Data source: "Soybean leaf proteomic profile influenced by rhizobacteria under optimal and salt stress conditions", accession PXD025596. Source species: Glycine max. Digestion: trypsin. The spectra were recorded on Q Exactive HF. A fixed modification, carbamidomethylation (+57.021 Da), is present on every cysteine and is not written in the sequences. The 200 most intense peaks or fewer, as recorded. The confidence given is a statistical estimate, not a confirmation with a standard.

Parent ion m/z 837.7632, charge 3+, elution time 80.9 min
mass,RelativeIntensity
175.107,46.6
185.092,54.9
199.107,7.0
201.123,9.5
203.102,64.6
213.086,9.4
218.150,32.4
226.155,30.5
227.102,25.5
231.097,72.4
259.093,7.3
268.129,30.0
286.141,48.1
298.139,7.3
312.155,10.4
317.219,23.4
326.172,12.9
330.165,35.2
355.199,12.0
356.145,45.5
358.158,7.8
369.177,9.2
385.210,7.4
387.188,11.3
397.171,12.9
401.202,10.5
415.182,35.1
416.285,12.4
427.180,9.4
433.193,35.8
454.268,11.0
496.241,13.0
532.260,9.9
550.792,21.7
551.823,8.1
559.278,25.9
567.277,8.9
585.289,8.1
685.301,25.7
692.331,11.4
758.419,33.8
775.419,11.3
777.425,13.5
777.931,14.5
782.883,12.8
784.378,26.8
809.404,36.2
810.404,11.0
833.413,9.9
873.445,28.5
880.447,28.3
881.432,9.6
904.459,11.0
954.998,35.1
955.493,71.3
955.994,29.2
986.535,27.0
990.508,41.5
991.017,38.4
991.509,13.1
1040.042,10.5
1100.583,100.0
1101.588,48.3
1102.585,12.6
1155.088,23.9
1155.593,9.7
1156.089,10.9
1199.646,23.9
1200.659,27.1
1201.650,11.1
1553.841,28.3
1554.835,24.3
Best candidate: TTTEVAPEEPKEVPVETEEVVAK (0.99)
Modified residues: none | Formula: C109H179N25O42 | Theoretical neutral mass: 2510.2639 Da | Bonds covered: 12 of 22 | Precursor neutral mass: 2510.268 Da | Stretches of unproven order: T3-E4, P7-E9, P10-E12, P14-V15, T17-E19, A22-K23
Fragment assignments: 175.107 -> a2; 185.092 -> b2-H2O; 199.107 -> internal PE-CO; 201.123 -> y2-NH3; 203.102 -> b2; 213.086 -> internal TE-H2O; 218.150 -> y2; 226.155 -> internal PK; 227.102 -> internal PE; 231.097 -> internal TE; 259.093 -> internal EE; 286.141 -> b3-H2O; 298.139 -> internal APE; 312.155 -> internal TEV-H2O; 317.219 -> y3; 326.172 -> internal EVP; 330.165 -> internal TEV; 355.199 -> internal EPK; 356.145 -> internal PEE; 358.158 -> internal EEV; 401.202 -> internal TEVA; 415.182 -> b4-H2O; 416.285 -> y4; 427.180 -> internal APEE; 433.193 -> b4; 454.268 -> internal PKEV; 532.260 -> b5; 550.792 -> y10 2+; 585.289 -> b6-H2O; 685.301 -> internal PVETEE; 775.419 -> y7; 777.425 -> y14 2+; 777.931 -> y14 2+ M+1; 904.459 -> y8; 954.998 -> y17 2+; 955.493 -> y17 2+ M+1; 955.994 -> y17 2+ M+2; 990.508 -> y18 2+; 991.017 -> y18 2+ M+1; 1040.042 -> y19 2+; 1100.583 -> y10; 1101.588 -> y10 M+1; 1102.585 -> y10 M+2; 1155.088 -> y21 2+; 1155.593 -> y21 2+ M+1; 1156.089 -> y21 2+ M+2; 1199.646 -> y11; 1200.659 -> y11 M+1; 1553.841 -> y14; 1554.835 -> y14 M+1